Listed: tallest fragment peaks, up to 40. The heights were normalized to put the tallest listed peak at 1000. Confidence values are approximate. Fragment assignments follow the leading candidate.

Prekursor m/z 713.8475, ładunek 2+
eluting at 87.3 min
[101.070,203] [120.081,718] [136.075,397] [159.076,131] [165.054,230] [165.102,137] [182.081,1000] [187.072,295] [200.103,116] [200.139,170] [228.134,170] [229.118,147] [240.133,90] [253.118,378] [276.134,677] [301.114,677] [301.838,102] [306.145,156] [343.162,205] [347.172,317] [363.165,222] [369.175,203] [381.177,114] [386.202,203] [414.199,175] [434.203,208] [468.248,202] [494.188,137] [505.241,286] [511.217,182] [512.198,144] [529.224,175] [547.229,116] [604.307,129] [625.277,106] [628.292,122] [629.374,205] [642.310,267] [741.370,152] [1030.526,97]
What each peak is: Imm-Q (101.070), Imm-F (120.081), Imm-Y (136.075), a2 (159.076), y1 (182.081), b2 (187.072), int QA (200.103), int NI-CO (200.139), int NI (228.134), int ID (229.118), y2 (253.118), int FQ (276.134), b3 (301.114), int SAF (306.145), int NID (343.162), int AFQ (347.172), y3-H2O (363.165), y3 (381.177), a4 (386.202), b4 (414.199), int SAFQ (434.203), b5-H2O (511.217), b5-NH3 (512.198), b5 (529.224), b6-NH3 (625.277), b6 (642.310)
Peptide call: GENIDIVSAFQAY
Estimated confidence: secure
Other possibilities: n/a
Modified residues: none | Chemical formula: C64H95N15O22 | Calculated mass: 1425.6776 Da | Error: +2.0 ppm | Explained intensity: 77% | Bonds covered: 8 of 12 | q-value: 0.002 | Neutral mass: 1425.680 Da

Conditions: The biological material was derived from Sordaria macrospora. Conditions of this sample: strain: R19027 (wild type); genotype: wild type; genome: PRJNA391581; material: mycelium; time: 7 days; medium: BMM liquid medium; method: trypsin digestion, pH 8. Proteolytic enzyme: trypsin.